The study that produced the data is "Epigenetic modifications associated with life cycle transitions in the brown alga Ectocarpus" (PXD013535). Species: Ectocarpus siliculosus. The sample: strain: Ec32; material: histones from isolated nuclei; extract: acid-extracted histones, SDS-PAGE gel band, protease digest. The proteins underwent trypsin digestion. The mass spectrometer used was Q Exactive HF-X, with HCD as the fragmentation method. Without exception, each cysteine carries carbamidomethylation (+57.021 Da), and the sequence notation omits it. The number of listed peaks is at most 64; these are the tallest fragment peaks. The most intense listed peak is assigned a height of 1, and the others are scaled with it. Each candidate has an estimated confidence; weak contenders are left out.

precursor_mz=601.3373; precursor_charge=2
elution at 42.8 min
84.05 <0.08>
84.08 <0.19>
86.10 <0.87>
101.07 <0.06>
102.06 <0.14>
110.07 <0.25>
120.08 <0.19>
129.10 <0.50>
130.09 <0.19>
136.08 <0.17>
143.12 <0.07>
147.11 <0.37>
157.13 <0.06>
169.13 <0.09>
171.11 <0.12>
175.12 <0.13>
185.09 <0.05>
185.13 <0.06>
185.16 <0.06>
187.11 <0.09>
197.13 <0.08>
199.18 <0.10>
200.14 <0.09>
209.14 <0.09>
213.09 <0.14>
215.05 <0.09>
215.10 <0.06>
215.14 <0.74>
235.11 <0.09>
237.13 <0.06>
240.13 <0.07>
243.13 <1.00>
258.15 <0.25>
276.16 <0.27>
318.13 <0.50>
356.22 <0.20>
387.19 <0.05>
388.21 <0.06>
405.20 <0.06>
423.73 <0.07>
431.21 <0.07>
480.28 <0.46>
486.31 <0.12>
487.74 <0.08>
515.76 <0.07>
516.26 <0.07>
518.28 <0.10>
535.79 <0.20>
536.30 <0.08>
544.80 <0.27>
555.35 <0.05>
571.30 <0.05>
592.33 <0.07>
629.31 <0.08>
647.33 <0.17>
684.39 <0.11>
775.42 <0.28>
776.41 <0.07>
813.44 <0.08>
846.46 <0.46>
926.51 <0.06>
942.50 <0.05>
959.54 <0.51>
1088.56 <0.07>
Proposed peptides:
- LELAKELEEK, probability 99%
Calculated monoisotopic mass: 1200.6602 Da; Error: -0.1 ppm; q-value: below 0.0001; Source protein: Phosphoglycerate kinase (Esi_0151_0005, D8LFP9); Position in protein: 291-300; Taxon: Ectocarpus siliculosus; Stretches of unproven order: none
Ion assignments: y1 +K at 147.11, y2 +E at 276.16, y3 +E at 405.20, y4 +L at 518.28, y5 +E at 647.33, y6 +K at 775.42, y6++ at 388.21, y7 +A at 846.46, y7++ at 423.73, y8 +L at 959.54, y8++ at 480.28, y9++ +E at 544.80, b2 +LE at 243.13, b3 +L at 356.22, b5 +AK at 555.35, b6 +E at 684.39, y1-H2O at 129.10, y1-NH3 at 130.09, y2-H2O at 258.15, y3-H2O at 387.19, y5-H2O at 629.31, y9-H2O++ at 535.79, a2 at 215.14, int. LA-CO at 157.13, int. LA at 185.13, int. AK at 200.14, Imm-E-H2O at 84.05, Imm-K-NH3 at 84.08, Imm-L/I at 86.10, Imm-E at 102.06